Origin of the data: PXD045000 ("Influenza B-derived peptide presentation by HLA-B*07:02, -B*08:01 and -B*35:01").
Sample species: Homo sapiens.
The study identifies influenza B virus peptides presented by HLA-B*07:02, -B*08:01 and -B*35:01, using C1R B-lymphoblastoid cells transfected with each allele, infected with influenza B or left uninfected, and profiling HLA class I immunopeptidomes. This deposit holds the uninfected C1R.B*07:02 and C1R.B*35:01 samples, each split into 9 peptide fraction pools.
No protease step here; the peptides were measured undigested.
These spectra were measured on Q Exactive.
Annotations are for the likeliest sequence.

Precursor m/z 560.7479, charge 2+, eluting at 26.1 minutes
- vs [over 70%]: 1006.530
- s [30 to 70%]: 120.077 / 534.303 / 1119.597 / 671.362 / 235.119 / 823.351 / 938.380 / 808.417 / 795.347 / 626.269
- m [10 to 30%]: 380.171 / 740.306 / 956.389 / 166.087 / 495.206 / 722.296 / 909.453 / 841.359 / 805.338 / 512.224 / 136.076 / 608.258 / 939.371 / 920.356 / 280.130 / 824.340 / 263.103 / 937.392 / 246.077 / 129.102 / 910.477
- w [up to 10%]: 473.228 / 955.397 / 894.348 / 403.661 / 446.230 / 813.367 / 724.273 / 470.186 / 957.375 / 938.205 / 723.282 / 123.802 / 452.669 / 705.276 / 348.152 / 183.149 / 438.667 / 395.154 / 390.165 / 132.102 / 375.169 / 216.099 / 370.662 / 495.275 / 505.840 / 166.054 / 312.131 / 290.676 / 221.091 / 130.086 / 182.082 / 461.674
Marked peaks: y1 +F at 166.087 | y2 +N at 280.130 | b2 +HP at 235.119 | b4 +YN at 512.224 | b5 +N at 626.269 | b6 +N at 740.306 | b6++ at 370.662 | b7 +T at 841.359 | b8 +N at 955.397 | y2-NH3 at 263.103 | b3-H2O at 380.171 | b5-H2O at 608.258 | b6-H2O at 722.296 | b6-NH3 at 723.282 | b7-H2O at 823.351 | b7-NH3 at 824.340 | b8-H2O at 937.392 | b8-NH3 at 938.380 | a7 at 813.367 | int. PYN at 375.169 | immonium Y at 136.076
Candidates, best first:
1) HPYNNNTNF (99%)
Mods: none
Calculated mass: 1119.4734 Da
Precursor mass error: +7.0 ppm
Intensity explained: 37%
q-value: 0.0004
Taxon: Homo sapiens